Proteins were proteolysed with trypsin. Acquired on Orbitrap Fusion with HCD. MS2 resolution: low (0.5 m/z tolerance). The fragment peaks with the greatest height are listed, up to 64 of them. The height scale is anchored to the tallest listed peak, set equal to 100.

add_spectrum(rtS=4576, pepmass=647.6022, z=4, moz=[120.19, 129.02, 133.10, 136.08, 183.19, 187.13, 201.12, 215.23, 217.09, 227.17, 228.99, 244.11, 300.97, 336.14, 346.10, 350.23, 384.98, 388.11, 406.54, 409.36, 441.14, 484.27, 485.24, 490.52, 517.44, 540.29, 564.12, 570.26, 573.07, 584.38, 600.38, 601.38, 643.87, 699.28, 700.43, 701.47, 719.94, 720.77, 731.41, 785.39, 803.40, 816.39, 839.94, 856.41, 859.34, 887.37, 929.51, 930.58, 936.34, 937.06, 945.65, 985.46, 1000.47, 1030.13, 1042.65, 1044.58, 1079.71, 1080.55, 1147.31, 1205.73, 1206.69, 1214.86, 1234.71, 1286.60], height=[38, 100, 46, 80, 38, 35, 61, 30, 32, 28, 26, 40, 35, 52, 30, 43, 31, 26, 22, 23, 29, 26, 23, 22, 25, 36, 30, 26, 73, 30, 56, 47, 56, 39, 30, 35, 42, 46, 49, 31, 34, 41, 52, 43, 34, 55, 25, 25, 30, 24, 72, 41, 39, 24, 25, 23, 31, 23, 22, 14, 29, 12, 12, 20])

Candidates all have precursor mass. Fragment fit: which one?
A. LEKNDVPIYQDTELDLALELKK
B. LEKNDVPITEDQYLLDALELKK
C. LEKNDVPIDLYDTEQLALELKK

Candidate B, LEKNDVPITEDQYLLDALELKK.

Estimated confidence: almost certain, 99%
What each peak is: y(3) 388.11 | y(4) 517.44 | y(6) 701.47 | y(7) 816.39 | y(8) 929.51 | y(9) 1042.65 | y(10) 1205.73 | y(14)++ 839.94 | b(5) 600.38 | b(6) 699.28 | b(6)++ 350.23 | b(10)++ 570.26 | y(1)-H2O 129.02 | a(2) 215.23 | imm. Y 136.08